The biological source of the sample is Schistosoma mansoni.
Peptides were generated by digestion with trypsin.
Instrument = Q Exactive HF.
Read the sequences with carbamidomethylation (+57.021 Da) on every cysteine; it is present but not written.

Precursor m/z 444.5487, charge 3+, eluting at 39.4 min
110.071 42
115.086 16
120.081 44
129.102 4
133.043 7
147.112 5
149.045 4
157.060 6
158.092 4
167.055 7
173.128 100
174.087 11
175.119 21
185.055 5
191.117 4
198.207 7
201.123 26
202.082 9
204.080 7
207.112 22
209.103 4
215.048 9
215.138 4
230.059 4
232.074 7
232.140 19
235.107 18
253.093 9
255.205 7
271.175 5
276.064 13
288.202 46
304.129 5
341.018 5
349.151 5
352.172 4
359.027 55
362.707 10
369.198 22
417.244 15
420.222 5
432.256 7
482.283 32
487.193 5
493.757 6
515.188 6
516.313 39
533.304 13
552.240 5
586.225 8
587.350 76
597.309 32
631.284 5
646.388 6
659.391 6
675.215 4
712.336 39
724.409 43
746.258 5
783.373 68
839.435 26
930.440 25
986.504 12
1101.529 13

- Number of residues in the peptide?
  12 residues in total.

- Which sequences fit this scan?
  SLNSFADDIHGR 0.99

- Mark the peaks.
  173.128  a2
783.373  y7
120.081  Imm-F
110.071  Imm-H
712.336  y6
482.283  y4
597.309  y5
201.123  b2
930.440  y8
207.112  int SF-CO
369.198  y3
175.119  y1
232.140  y2
235.107  int SF
174.087  int NS-CO
202.082  int NS
349.151  int NSF
158.092  y1-NH3
352.172  y3-NH3
Likely also present: ACDFDHAVELR, 3+, precursor 444.87. Ions: b2 232.074, y2 288.202, y3 417.244, y4 516.313, y5 587.350, y6 724.409, b6 746.258, y7 839.435, y8 986.504, y9 1101.529